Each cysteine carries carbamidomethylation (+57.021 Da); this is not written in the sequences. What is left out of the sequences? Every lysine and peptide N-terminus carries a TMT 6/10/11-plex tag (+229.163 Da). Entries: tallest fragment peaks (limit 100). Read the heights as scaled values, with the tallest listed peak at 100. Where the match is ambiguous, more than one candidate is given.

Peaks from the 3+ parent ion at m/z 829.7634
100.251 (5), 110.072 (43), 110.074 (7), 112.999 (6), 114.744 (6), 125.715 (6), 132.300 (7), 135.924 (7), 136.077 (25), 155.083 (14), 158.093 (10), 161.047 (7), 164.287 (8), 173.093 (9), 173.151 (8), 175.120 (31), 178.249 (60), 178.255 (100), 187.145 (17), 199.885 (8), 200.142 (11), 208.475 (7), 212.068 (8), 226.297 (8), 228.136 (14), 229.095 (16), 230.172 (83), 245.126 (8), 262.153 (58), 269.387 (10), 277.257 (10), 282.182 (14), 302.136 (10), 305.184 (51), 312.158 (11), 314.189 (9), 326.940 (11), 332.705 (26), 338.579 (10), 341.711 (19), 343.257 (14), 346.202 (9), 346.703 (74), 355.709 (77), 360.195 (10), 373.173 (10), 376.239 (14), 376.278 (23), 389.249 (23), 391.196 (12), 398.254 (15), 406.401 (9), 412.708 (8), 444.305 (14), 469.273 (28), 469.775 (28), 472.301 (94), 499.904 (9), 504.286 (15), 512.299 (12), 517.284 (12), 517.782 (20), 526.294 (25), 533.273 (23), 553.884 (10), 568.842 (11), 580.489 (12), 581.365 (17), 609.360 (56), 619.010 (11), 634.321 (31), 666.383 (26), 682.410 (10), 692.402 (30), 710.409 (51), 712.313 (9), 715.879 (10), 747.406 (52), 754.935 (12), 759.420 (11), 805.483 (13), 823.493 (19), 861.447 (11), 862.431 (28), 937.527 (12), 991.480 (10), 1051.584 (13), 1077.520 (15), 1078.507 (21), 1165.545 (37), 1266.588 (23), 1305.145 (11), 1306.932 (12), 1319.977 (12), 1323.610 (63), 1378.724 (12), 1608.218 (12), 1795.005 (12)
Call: LEHTINNLGTSSEN(deam)LTAAESR (prob. 0.99)
Elemental formula: C100[13C]4H172N29[15N]O40
Share of listed intensity explained: 61%
Protein's organism: Desulfitobacterium hafniense
Residues the ladder does not order: none
Fragment matches:
immonium H	110.072
internal TA-H2O	155.083
y1-NH3	158.093
internal TA	173.093
y1	175.120
internal IN-CO	200.142
internal IN	228.136
internal NN	229.095
tag ion	230.172
y2-NH3	245.126
y2	262.153
b3²⁺	305.184
b1	343.257
b4-H2O²⁺	346.703
b4²⁺	355.709
internal TAAE	373.173
y3	391.196
a2	444.305
b6²⁺	469.273
b6²⁺ iso1	469.775
b2	472.301
b7-H2O²⁺	517.284
b7-NH3²⁺	517.782
b7²⁺	526.294
y5	533.273
a3	581.365
b3	609.360
y6	634.321
a4	682.410
b4-H2O	692.402
b4	710.409
y7	747.406
b5-H2O	805.483
b5	823.493
y8	862.431
y9	991.480
b7	1051.584
y10	1078.507
y11	1165.545
y12	1266.588
y13	1323.610

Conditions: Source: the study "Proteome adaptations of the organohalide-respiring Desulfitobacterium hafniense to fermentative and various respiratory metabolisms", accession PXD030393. The sample material stems from Desulfitobacterium hafniense DCB-2. Digestion: trypsin. Setup: Orbitrap Fusion Lumos, HCD.